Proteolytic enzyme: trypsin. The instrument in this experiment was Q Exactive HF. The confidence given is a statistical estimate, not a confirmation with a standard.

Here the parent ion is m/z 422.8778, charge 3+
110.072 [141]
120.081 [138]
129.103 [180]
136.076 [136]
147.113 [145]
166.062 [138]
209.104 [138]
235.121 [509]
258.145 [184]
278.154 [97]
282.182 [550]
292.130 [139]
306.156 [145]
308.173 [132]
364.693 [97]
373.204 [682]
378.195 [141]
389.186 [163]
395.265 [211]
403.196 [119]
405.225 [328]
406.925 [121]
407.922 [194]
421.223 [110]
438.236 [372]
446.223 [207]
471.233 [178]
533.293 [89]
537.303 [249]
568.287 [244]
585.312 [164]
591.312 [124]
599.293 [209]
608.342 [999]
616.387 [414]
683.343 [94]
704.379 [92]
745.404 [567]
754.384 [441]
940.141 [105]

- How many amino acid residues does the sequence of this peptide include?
  10 residues.

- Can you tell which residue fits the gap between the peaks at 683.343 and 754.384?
  The residue matching the gap of 71.041 is alanine (A), residue mass 71.037.

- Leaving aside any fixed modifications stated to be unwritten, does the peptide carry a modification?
  No modification to report.

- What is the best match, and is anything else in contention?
  DFIHAYIEMK (confidence 99%)

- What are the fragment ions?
  147.113 = y1, 278.154 = y2, 683.343 = y5, 754.384 = y6, 446.223 = y7^2+, 129.103 = y1-H2O, 389.186 = y3-H2O, 110.072 = Imm-H, 120.081 = Imm-F, 136.076 = Imm-Y